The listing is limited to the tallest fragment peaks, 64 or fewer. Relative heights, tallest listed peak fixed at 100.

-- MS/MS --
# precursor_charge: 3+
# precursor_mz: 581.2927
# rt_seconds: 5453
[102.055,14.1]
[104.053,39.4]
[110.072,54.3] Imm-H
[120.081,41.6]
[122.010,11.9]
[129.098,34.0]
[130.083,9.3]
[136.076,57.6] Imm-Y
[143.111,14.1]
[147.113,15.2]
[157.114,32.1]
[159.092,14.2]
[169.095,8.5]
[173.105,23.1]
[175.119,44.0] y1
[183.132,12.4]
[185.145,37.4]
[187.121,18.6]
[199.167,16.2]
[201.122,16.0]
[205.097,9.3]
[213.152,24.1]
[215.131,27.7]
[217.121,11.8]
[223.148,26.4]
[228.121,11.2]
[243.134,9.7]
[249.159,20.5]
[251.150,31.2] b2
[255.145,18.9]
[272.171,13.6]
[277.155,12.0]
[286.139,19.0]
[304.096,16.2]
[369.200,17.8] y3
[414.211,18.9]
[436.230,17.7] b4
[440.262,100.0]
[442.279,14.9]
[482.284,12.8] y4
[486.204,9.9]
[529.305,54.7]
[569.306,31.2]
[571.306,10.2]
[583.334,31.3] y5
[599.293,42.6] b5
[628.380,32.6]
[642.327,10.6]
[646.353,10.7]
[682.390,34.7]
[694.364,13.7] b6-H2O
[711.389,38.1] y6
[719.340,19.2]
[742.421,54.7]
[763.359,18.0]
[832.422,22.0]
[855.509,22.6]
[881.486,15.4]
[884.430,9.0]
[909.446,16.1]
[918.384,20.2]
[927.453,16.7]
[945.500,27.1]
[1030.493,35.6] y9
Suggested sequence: HIANYIC(+45.99)GIQTIGHR - secure
Chemical formula: C75H120N24O20S2
Calculated monoisotopic mass: 1740.8552 Da
Share of listed intensity explained: 26%
Bonds covered: 9 of 14

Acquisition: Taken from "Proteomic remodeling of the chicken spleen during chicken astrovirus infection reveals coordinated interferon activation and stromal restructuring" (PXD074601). Sampled organism(s): Gallus gallus. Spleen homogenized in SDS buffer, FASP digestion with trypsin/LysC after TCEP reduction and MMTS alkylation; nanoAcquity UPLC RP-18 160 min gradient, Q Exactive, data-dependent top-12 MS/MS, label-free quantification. Experimental condition: strain: specific-pathogen-free White Leghorn; material: spleen; time: 4 days post-infection. Protease: trypsin. The data come from Q Exactive.